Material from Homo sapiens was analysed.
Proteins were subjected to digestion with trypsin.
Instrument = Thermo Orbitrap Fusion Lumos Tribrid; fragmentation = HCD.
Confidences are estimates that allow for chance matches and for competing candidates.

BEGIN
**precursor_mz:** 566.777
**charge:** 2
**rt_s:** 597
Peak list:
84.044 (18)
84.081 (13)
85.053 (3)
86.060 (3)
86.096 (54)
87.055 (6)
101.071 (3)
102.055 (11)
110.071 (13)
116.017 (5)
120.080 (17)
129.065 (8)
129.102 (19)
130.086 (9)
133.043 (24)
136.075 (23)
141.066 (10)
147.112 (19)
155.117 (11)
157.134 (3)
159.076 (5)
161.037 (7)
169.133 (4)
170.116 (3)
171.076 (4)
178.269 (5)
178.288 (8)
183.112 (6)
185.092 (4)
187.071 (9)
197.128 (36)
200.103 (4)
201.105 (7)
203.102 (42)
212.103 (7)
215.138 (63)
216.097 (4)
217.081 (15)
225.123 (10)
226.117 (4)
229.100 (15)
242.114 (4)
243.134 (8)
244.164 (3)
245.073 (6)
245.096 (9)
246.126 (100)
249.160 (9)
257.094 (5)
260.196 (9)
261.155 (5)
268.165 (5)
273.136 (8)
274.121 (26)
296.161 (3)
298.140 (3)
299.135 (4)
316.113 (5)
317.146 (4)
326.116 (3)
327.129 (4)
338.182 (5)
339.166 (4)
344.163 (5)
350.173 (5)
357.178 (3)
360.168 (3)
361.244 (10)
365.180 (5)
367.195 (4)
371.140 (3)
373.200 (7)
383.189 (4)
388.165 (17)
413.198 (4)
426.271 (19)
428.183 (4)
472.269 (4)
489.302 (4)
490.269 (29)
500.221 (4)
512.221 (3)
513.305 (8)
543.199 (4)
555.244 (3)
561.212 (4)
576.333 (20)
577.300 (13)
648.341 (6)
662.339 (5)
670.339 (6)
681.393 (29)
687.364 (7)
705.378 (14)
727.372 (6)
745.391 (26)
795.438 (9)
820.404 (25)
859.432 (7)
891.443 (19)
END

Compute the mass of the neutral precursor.
With 1.00728 as the proton mass, (m/z − 1.00728) × 2 = 1131.539 Da.

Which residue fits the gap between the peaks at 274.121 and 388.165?
Between the peaks lies a gap of 114.044, matching asparagine (N), for which the residue mass is 114.043.

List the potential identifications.
1. C[Carbamidomethyl]LNPASPM[Oxidation]VK (fairly high)
2. C[Carbamidomethyl]LNPASP[Oxidation]MVK (very low)

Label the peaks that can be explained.
84.08 Imm-K-NH3, 86.10 Imm-L/I, 87.06 Imm-N, 129.10 y1-H2O, 130.09 y1-NH3, 133.04 a1, 147.11 y1, 246.13 a2, 274.12 b2, 344.16 int PM[Oxidation]V, 360.17 a3, 371.14 b3-NH3, 373.20 y7^2+, 388.17 b3, 426.27 y4-CH4SO, 490.27 y4, 513.31 y5-CH4SO, 577.30 y5, 648.34 y6, 681.39 y7-CH4SO, 727.37 y7-H2O, 745.39 y7, 795.44 y8-CH4SO, 859.43 y8

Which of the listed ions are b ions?
b2 and b3.

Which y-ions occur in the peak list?
y1, y4, y5, y6, y7 and y8.